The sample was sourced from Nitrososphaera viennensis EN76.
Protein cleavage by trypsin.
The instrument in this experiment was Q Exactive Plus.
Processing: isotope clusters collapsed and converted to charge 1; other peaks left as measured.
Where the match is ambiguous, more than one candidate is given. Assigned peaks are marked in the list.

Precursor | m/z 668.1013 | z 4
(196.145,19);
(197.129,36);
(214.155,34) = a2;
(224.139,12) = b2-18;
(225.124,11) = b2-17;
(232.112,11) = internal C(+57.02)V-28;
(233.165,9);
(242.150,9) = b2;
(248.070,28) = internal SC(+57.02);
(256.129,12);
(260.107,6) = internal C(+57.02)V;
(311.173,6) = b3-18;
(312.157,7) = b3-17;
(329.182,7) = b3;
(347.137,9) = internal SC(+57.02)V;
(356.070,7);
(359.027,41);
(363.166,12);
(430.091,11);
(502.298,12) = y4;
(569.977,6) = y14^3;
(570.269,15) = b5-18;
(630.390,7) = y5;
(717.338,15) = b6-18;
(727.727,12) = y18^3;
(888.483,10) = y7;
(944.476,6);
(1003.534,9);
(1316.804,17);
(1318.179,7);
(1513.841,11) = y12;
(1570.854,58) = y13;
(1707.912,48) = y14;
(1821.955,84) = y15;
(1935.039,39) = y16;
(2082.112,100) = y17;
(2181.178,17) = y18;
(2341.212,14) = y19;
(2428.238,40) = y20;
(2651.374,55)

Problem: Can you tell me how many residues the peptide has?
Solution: It has 22 residues.

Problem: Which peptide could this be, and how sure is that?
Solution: QLSC(+57.02)VFINHGLLRQDEEKEVVR, probability 99%